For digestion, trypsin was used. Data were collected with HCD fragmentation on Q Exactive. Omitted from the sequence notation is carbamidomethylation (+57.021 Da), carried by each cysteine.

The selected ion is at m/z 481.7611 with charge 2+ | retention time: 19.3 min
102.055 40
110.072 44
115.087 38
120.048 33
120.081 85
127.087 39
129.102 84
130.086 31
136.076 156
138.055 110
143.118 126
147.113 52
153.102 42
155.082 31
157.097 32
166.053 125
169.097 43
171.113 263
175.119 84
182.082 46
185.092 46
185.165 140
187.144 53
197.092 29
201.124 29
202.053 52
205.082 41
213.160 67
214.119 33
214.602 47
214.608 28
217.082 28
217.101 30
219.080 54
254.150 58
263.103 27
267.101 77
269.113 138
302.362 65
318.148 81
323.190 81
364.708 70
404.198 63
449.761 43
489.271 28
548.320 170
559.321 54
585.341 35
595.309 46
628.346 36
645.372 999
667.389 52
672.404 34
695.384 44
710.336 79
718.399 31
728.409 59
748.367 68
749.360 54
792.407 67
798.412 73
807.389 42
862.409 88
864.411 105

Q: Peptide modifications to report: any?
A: Yes. On the peptide: oxidation on M3.

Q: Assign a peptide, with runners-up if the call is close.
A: VAM[Oxidation]PPLYR (confidence 0.95)

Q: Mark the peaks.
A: y5 645.372; b2 171.113; y4 548.320; imm. Y 136.076; a2 143.118; y1 175.119; y5++ 323.190; b3 318.148; y6 792.407; y6-CH4SO 728.409; b3-CH4SO 254.150; internal AM[Oxidation] 219.080; parent-CH4SO++ 449.761; b2-H2O 153.102; y5-NH3 628.346

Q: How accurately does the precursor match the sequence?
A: Using the theoretical m/z of 481.7600, one obtains an error of +2.2 ppm.

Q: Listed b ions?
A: b2 and b3.

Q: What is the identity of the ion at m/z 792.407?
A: At m/z 792.407: y6, corresponding to the last 6 residues (MPPLYR), charge 1+.